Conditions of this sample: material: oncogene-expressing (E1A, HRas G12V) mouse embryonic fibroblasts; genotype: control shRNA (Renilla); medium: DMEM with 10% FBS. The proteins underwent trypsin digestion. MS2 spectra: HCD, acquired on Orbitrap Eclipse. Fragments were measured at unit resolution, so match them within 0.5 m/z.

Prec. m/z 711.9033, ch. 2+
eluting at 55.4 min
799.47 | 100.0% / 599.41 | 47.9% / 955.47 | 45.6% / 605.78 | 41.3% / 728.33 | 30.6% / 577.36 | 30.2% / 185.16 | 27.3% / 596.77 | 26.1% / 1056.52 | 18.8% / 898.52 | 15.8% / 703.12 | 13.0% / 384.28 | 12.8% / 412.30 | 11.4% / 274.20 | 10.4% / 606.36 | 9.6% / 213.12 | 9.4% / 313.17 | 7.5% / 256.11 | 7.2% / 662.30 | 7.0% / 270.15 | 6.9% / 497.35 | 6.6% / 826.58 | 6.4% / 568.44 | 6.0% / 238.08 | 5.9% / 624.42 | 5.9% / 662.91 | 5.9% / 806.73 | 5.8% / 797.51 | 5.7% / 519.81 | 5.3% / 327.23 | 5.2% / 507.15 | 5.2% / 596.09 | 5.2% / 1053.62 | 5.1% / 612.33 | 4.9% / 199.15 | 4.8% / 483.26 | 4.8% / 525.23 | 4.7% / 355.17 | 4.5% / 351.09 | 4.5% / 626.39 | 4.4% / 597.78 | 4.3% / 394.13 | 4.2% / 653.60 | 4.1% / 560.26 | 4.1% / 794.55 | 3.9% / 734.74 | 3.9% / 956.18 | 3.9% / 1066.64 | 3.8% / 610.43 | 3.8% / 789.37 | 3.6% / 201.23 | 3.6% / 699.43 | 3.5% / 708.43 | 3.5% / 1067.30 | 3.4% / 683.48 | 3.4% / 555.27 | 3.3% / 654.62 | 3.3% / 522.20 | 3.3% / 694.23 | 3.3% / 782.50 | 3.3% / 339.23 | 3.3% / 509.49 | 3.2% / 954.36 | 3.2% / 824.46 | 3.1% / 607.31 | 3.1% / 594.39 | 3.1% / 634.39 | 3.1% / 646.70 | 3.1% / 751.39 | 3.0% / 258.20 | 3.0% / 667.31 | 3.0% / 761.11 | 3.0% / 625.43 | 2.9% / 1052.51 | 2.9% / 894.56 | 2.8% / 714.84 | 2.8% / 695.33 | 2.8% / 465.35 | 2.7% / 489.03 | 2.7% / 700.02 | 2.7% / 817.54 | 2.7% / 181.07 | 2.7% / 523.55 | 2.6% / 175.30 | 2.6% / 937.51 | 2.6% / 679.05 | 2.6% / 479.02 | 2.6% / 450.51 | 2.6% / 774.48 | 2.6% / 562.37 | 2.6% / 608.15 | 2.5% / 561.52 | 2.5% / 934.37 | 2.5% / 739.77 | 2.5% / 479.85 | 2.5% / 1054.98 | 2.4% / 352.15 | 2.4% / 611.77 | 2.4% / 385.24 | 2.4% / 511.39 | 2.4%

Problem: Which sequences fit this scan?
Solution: VLGPTGVAEPVEVR
Probability correct: 0.99

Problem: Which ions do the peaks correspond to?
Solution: 185.16 a2, 213.12 b2, 270.15 b3, 274.20 y2, 339.23 a4, 497.35 a6, 525.23 b6, 577.36 y11^2, 596.77 y12-18^2, 599.41 y5, 605.78 y12^2, 606.36 b7-18, 607.31 b7-18 13C, 624.42 b7, 625.43 b7 13C, 703.12 parent-18^2, 728.33 y6, 799.47 y7, 824.46 b9, 898.52 y8, 937.51 y9-18, 955.47 y9, 1056.52 y10

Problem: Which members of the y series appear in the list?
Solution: y2, y5, y6, y7, y8, y9, y10, y11 and y12.

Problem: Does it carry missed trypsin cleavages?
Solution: No missed cleavages.

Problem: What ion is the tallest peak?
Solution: The peak at m/z 799.47 is the ion y7, which here means the last 7 residues (AEPVEVR), charge 1+.